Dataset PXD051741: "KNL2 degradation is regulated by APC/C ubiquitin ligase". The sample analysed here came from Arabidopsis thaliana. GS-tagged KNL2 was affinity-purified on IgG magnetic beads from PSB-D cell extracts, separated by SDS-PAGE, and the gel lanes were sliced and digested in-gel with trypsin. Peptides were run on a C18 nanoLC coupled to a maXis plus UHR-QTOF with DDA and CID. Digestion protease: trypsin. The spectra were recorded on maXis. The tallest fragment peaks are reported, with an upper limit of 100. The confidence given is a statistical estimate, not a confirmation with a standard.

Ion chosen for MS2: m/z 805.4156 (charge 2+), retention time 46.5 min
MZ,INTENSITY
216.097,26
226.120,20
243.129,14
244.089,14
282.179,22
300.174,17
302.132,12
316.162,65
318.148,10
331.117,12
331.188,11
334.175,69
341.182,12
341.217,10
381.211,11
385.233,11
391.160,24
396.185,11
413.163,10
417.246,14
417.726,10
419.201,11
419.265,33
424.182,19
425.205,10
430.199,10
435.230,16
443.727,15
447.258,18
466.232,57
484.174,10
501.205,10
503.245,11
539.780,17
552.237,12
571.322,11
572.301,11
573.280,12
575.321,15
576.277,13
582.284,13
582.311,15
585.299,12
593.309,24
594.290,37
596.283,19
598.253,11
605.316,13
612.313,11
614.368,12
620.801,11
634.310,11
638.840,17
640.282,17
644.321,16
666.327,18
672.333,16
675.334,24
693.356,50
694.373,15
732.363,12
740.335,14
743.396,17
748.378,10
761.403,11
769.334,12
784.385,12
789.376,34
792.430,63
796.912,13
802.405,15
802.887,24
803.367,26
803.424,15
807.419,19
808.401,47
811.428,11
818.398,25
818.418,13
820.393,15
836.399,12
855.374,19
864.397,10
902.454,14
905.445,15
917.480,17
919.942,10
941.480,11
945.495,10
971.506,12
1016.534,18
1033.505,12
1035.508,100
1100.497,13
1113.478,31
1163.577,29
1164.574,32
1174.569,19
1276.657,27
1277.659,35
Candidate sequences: {"FSVLQNEVVQSTMK": 0.99}
Molecular formula: C70H116N18O23S
Theoretical neutral mass: 1608.8181 Da
Precursor error: -0.9 ppm
Backbone bonds with an ion: 7 of 13
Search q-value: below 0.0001
Neutral mass: 1608.817 Da
Stretches of unproven order: F1-V3, N6-E7, S11-K14
Assigned peaks:
1035.508,y9
334.175,b3
316.162,b3-H2O
792.430,y7
466.232,y4
693.356,y6
594.290,y5
1277.659,y11 13C
419.265,a4
1164.574,y10 13C
1163.577,y10
1276.657,y11
818.398,b7
447.258,b4
1016.534,b9
638.840,y11^2+
917.480,b8
672.333,b6-NH3
575.321,b5
796.912,precursor-NH3^2+
576.277,y5-H2O
582.284,y10^2+
573.280,y10-H2O^2+
341.217,VLQ internal